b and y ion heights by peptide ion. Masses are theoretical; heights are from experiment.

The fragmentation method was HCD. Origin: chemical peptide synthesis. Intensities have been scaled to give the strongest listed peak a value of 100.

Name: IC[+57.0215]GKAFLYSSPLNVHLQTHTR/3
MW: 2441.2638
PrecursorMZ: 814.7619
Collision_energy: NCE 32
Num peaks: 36
175.119 31 y1
230.123 10 b4++
274.122 45 b2
276.167 10 y2
331.143 12 b3
413.226 16 y3
446.741 31 y7++
459.238 10 b4
514.273 27 y4
530.276 35 b5
553.297 12 y9++
564.281 12 b10++
642.332 53 y5
658.365 67 y11++
677.344 29 b6
701.881 24 y12++
726.371 10 b13++
745.397 33 y13++
755.416 59 y6
790.428 12 b7
826.929 47 y14++
883.471 24 y15++
892.475 100 y7
953.491 8 b8
957.005 24 y16++
991.543 29 y8
992.524 39 y17++
1040.523 4 b9
1056.571 6 y18++
1105.586 37 y9
1127.555 8 b10
1218.670 12 y10
1315.723 49 y11
1402.755 14 y12
1489.787 22 y13
1652.850 16 y14

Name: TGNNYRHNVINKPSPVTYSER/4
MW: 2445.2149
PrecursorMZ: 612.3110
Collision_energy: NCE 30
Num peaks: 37
159.076 18 b2
175.119 14 y1
391.194 14 y3
422.196 14 b7++
426.217 45 y7++
479.218 41 b8++
503.595 9 b13+++
518.259 9 y9++
528.752 36 b9++
532.606 14 b14+++
554.257 32 y4
564.957 9 b15+++
580.972 5 y15+++
585.294 9 b10++
597.980 18 b16+++
631.662 5 b17+++
633.006 9 y16+++
639.328 9 y11++
642.316 18 b11++
655.305 100 y5
687.361 18 y17+++
695.870 27 y12++
706.363 18 b12++
725.375 23 y18+++
745.404 14 y13++
754.373 23 y6
754.889 5 b13++
758.042 9 b20+++
763.389 32 y19+++
782.396 36 y20+++
798.406 23 b14++
802.426 5 y14++
843.386 9 b7
851.426 45 y7
938.458 14 y8
946.990 5 b17++
1035.510 50 y9

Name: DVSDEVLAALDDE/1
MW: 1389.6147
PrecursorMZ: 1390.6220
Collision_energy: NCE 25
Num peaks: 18
215.103 1 b2
263.087 1 y2
302.135 2 b3
378.114 3 y3
417.162 3 b4
491.198 5 y4
546.204 25 b5
562.235 6 y5
633.273 16 y6
645.273 54 b6
746.357 28 y7
758.357 48 b7
829.394 77 b8
845.425 4 y8
900.431 100 b9
1013.515 22 b10
1128.542 2 b11
1243.569 2 b12

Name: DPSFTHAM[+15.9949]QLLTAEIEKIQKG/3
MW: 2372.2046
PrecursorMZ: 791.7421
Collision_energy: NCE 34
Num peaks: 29
204.134 42 y2
213.087 18 b2
300.119 20 b3
332.193 14 y3
408.253 9 y7++
445.277 15 y4
452.187 17 b8++
472.774 9 y8++
508.293 8 y9++
516.216 100 b9++
548.235 8 b5
572.758 47 b10++
573.372 28 y5
615.359 4 y11++
629.300 15 b11++
679.824 12 b12++
702.414 31 y6
756.331 13 b7
815.499 30 y7
903.367 23 b8
913.496 21 y16++
944.541 29 y8
964.019 5 y17++
1015.578 30 y9
1031.425 48 b9
1116.626 44 y10
1144.509 24 b10
1229.710 14 y11
1257.593 7 b11

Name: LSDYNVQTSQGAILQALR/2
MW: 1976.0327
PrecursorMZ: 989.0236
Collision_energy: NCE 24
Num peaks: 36
175.119 39 y1
201.123 1 b2
288.203 25 y2
316.150 12 b3
359.240 58 y3
479.214 12 b4
487.299 63 y4
593.257 29 b5
600.383 92 y5
643.365 2 y12++
692.325 80 b6
692.899 2 y13++
713.467 39 y6
749.920 6 y14++
784.504 17 y7
820.384 40 b7
831.452 16 y15++
841.525 72 y8
888.966 9 y16++
921.431 22 b8
932.482 5 y17++
969.584 40 y9
1008.463 9 b9
1056.616 68 y10
1136.522 15 b10
1157.664 81 y11
1193.543 5 b11
1264.580 13 b12
1285.722 100 y12
1377.664 18 b13
1384.791 22 y13
1490.749 8 b14
1498.834 10 y14
1618.807 6 b15
1689.844 2 b16
1802.928 2 b17

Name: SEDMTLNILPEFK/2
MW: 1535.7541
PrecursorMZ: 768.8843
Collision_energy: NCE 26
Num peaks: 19
147.113 4 y1
217.082 14 b2
294.181 14 y2
332.109 37 b3
423.224 2 y3
463.149 4 b4
520.277 100 y4
564.197 7 b5
633.361 33 y5
677.281 4 b6
746.445 11 y6
791.324 4 b7
860.488 36 y7
904.408 11 b8
973.572 29 y8
1017.492 6 b9
1074.619 30 y9
1205.660 8 y10
1320.687 17 y11

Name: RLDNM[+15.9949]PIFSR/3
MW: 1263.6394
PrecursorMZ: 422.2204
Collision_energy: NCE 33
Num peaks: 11
175.119 29 y1
262.151 7 y2
270.192 3 b2
310.182 3 y5++
323.652 8 b5++
385.219 31 b3
409.219 58 y3
499.262 100 b4
522.303 19 y4
619.356 66 y5
646.298 22 b5

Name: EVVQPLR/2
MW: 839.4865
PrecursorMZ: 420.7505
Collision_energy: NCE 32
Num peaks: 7
175.119 26 y1
229.118 14 b2
288.203 3 y2
385.256 100 y3
513.314 34 y4
612.383 60 y5
711.451 2 y6

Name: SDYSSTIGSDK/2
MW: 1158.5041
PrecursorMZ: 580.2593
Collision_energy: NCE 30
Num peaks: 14
147.113 3 y1
203.066 36 b2
262.140 5 y2
349.172 8 y3
366.130 11 b3
406.193 33 y4
453.162 5 b4
479.230 6 y9++
519.277 18 y5
620.325 23 y6
707.357 62 y7
794.389 100 y8
957.452 55 y9
1072.479 4 y10

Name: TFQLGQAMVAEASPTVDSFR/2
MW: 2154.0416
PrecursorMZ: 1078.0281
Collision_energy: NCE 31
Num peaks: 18
175.119 31 y1
249.123 10 b2
377.182 38 b3
409.219 56 y3
490.266 8 b4
524.246 9 y4
746.383 9 b7
821.415 45 y7
908.447 47 y8
979.484 47 y9
1047.529 8 b10
1108.527 42 y10
1179.564 100 y11
1278.632 45 y12
1409.673 51 y13
1480.710 37 y14
1608.769 9 y15
1665.790 25 y16

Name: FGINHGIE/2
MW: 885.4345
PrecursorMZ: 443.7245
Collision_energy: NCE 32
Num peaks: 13
148.060 56 y1
205.097 27 b2
261.145 4 y2
285.145 7 b5++
313.656 7 b6++
318.166 2 y3
341.680 2 y6++
432.224 2 b4
455.225 43 y4
569.268 33 y5
626.305 41 b6
682.352 15 y6
739.373 100 y7

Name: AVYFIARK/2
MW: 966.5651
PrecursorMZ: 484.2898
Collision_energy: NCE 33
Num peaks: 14
147.113 4 y1
171.113 28 b2
244.171 3 y4++
303.214 3 y2
317.705 7 y5++
334.176 12 b3
374.251 24 y3
399.237 31 y6++
448.771 5 y7++
481.245 1 b4
487.335 67 y4
634.404 84 y5
797.467 100 y6
896.535 2 y7